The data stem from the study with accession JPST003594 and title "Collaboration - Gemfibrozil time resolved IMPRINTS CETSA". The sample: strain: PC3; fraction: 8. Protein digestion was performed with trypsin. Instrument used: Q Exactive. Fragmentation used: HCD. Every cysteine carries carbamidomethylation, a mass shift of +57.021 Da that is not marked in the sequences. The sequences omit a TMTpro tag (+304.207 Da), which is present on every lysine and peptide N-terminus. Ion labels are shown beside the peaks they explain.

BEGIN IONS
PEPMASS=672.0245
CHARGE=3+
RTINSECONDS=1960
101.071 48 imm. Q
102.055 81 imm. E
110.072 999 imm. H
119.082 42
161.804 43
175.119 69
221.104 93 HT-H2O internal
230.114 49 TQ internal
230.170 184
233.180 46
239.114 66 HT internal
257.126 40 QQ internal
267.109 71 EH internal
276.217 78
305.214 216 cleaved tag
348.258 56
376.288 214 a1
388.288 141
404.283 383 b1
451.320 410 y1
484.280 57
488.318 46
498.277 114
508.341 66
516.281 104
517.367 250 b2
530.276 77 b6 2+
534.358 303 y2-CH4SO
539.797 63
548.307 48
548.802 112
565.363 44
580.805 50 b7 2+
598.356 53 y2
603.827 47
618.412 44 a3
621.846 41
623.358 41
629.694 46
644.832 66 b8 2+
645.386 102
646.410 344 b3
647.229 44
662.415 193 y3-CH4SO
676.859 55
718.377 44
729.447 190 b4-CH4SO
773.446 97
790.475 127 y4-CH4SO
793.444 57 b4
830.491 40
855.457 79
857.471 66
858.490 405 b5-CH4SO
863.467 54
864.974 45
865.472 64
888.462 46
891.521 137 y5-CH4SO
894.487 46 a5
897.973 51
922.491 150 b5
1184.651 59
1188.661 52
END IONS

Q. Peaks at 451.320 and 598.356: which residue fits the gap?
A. Peak-to-peak difference 147.036; matches methionine (M) with oxidation, residue mass 147.035.

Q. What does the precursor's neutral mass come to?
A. Mass (neutral) 2013.052 Da, computed as (m/z − 1.00728) × 3.

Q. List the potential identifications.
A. VLEM(+15.99)EHTQQM(+15.99)K
Est. probability: 99%

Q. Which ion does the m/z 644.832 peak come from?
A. The peak at m/z 644.832 is the ion b8 2+, which here means the first 8 residues (VLEMEHTQ), charge 2+.